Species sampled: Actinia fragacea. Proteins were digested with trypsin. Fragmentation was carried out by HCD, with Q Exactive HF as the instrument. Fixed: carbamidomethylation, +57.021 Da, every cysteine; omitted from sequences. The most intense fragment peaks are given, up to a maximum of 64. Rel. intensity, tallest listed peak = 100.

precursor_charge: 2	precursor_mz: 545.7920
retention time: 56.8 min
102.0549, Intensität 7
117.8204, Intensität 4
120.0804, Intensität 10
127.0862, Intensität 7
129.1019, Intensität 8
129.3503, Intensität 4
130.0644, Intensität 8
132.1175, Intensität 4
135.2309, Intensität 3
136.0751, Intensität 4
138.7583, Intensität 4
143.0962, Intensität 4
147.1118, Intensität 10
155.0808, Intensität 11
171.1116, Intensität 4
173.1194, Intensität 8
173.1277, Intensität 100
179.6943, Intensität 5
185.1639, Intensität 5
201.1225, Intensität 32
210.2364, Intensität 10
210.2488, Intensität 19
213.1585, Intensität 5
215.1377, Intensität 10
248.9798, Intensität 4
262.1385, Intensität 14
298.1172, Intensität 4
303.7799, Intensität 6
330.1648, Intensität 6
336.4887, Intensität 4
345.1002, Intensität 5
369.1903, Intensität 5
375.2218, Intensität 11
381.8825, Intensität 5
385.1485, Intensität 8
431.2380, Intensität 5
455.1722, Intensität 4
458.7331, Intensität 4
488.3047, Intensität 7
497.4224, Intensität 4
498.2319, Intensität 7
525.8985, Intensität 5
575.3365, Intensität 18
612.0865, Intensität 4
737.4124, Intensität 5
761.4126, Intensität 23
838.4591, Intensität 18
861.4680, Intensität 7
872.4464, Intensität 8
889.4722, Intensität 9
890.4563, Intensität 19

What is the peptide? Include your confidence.
SLEWSLLDK
Assignment confidence: 0.99
Runners-up: none found

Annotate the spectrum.
- imm. E, 102.0549
- y1-H2O, 129.1019
- y1, 147.1118
- a2, 173.1277
- b2, 201.1225
- y2, 262.1385
- b3, 330.1648
- y3, 375.2218
- y4, 488.3047
- b4-H2O, 498.2319
- y5, 575.3365
- y6, 761.4126
- y7-H2O, 872.4464
- y7, 890.4563